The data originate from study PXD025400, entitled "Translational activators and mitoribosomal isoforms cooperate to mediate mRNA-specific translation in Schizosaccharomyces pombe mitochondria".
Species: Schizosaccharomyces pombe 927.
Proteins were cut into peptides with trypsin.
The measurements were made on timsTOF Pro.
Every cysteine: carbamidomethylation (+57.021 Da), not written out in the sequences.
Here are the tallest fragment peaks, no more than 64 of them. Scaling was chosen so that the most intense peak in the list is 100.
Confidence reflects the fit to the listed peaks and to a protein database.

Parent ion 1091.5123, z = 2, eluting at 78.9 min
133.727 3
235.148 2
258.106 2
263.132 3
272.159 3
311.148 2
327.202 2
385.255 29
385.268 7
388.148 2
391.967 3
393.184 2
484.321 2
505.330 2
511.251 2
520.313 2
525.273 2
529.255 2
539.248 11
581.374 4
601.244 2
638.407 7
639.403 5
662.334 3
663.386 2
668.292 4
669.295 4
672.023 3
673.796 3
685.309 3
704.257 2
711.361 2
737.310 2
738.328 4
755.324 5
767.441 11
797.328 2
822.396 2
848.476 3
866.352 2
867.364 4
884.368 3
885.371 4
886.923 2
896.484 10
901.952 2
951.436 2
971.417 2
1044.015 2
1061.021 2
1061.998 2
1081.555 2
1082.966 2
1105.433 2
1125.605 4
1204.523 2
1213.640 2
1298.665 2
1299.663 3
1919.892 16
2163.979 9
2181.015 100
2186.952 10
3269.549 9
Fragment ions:
m/z 385.255: y3
m/z 484.321: y4
m/z 581.374: y5
m/z 638.407: y6
m/z 767.441: y7
m/z 896.484: y8
m/z 1298.665: y12
m/z 822.396: y15^2+
m/z 886.923: y16^2+
m/z 1919.892: y17
m/z 539.248: b4
m/z 668.292: b5
m/z 755.324: b6
m/z 884.368: b7
m/z 971.417: b8
m/z 951.436: y17-18^2+
m/z 737.310: b6-18
m/z 866.352: b7-18
m/z 235.148: a2
m/z 511.251: a4
m/z 885.371: b7 M+1
m/z 1299.663: y12 M+1
Proposed peptides:
1. YVFEESESSDLEEGPVPLR | very strong, 99%
Modified residues: none
Chemical formula: C96H144N22O36
Calculated monoisotopic mass: 2181.0114 Da
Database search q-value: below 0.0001
From protein: Nucleoporin nup146 (nup146, Q09847)
Protein positions: 1036-1054
Taxon: Schizosaccharomyces pombe
Order not shown by the fragments: Y1-V2, S9-L11, P17-R19